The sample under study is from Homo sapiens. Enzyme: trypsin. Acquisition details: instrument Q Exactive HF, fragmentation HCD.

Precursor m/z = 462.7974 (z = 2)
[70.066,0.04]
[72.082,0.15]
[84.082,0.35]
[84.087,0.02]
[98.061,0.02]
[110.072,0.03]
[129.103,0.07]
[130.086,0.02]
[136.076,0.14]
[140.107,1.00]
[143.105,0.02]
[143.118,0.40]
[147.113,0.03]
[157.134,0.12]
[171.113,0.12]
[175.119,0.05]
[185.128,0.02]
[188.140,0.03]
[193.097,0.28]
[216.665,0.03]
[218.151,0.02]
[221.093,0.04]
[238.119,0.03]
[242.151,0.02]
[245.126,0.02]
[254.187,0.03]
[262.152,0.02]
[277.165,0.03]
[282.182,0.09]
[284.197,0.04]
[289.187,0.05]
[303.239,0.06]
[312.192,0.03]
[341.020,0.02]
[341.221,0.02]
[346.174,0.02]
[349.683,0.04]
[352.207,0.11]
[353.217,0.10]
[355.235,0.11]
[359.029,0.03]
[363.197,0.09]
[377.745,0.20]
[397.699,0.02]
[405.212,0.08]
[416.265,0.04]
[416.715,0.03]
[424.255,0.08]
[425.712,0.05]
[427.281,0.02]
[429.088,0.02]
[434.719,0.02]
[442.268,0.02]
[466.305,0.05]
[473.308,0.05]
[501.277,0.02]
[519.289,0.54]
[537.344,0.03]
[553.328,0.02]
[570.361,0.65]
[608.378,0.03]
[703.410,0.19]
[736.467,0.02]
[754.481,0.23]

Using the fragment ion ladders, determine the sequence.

Since the precursor at m/z 462.7974 has charge 2+, its neutral mass is 923.580 Da.

From the C-terminus, the y series, with water plus one proton (19.018) as its origin:
y1 147.113: +128.095 = K
y2 218.151: +71.038 = A
y3 289.187: +71.036 = A
y 473.308: +184.121 = maybe A + L/I; order not shown
y 570.361: +97.053 = P
y 754.481: +184.120 = maybe A + L/I; order not shown
Last y -> MH+ (whole peptide): 170.11 = maybe A + V, or G + L/I; order not shown

Beginning at a proton (1.007), read the b ions from the N-terminus:
b2 171.113: +170.106 = maybe A + V, or G + L/I; order not shown
b 355.235: +184.122 = maybe A + L/I; order not shown

These singly charged ions give only part of the sequence: <gap 170.106><gap 184.122>P<gap 184.121>AAK.

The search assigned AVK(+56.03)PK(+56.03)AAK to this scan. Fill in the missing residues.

AV weighs 170.106, for the gap of 170.106.
K(+56.03) weighs 184.121, for the gap of 184.122.
K(+56.03) weighs 184.121, for the gap of 184.121.
The whole peptide comes to 923.580 Da, against 923.580 measured.

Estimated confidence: fairly confident, 90%
Labelled peaks: 570.361 is y5+, 143.118 is a2+, 84.082 is imm K-NH3, 754.481 is y6+, 377.745 is y6++, 72.082 is imm V, 171.113 is b2+, 355.235 is b3+, 353.217 is int PK(+56.03)A, 424.255 is int PK(+56.03)AA, 129.103 is y1-H2O+, 466.305 is int K(+56.03)PK(+56.03), 473.308 is y4+, 289.187 is y3+, 70.066 is imm P, 537.344 is int K(+56.03)PK(+56.03)A, 147.113 is y1+, 218.151 is y2+, 427.281 is y7++, 553.328 is y5-NH3+, 130.086 is y1-NH3+